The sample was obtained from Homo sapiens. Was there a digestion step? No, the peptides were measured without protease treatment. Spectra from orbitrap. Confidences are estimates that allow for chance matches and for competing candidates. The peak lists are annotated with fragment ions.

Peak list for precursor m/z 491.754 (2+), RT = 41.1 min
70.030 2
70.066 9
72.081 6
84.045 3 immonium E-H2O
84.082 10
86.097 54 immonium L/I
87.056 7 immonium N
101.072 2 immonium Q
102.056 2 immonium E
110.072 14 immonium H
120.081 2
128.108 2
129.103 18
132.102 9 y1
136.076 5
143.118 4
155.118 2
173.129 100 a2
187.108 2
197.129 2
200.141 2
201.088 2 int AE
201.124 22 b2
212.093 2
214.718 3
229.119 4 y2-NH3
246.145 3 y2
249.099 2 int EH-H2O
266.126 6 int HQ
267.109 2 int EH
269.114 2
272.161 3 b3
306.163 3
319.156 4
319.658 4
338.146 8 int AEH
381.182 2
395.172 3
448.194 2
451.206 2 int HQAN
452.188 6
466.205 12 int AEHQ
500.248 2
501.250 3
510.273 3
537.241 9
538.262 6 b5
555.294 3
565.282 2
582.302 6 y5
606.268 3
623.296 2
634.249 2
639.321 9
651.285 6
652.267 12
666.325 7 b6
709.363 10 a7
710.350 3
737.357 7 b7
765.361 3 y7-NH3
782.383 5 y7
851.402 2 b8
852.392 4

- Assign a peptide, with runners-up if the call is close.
  SLAEHQANL
Probability: 0.99
Lower-ranked matches: n/a

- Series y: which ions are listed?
  y1, y2, y5 and y7.

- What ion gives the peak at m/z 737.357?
  The peak at m/z 737.357 is the ion b7, which here means the first 7 residues (SLAEHQA), charge 1+.